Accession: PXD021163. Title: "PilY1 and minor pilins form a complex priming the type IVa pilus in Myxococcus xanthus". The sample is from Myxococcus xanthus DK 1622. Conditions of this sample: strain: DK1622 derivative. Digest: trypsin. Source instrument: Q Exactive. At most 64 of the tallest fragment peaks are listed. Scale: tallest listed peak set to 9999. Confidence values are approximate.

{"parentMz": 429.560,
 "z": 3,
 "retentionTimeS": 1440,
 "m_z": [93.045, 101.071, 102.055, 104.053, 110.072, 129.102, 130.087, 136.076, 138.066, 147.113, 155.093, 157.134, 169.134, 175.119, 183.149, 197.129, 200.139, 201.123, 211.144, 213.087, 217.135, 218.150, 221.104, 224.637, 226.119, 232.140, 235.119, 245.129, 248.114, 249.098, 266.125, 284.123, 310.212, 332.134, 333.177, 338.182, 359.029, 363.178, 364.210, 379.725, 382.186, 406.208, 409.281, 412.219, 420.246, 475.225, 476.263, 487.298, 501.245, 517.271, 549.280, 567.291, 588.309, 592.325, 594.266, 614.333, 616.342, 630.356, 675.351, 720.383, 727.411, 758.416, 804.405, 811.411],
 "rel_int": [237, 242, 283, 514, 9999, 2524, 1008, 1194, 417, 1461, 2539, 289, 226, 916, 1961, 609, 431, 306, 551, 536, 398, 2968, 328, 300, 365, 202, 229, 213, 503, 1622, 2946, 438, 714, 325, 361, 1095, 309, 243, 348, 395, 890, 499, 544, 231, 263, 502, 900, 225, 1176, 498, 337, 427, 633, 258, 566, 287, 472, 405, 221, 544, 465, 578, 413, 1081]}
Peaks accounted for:
  147.113 y1 +K
  218.150 y2 +A
  333.177 y3 +N(+0.98)
  567.291 y5 +HP
  811.411 y7 +PF
  406.208 y7^2+
  266.125 b2 +HQ
  363.178 b3 +P
  476.263 b4 +L
  720.383 b6 +PF
  129.102 y1-H2O
  130.087 y1-NH3
  200.139 y2-H2O
  201.123 y2-NH3
  412.219 y4-H2O
  248.114 b2-H2O
  249.098 b2-NH3
  183.149 internal PL-CO
  211.144 internal PL
  213.087 internal PN(+0.98)
  217.135 internal PF-CO
  226.119 internal QP
  235.119 internal HP
  245.129 internal PF
  284.123 internal PN(+0.98)A
  382.186 internal PFH
  592.325 internal PLPFH
  594.266 internal PFHPN(+0.98)
  101.071 imm Q
  110.072 imm H
Proposed sequence: HQPLPFHPN(+0.98)AK
P(correct): 99%
PTMs: deamidation on N9; Molecular formula: C60H87N17O15; Calculated mass: 1285.6568 Da; Cleavages seen: 7 of 10; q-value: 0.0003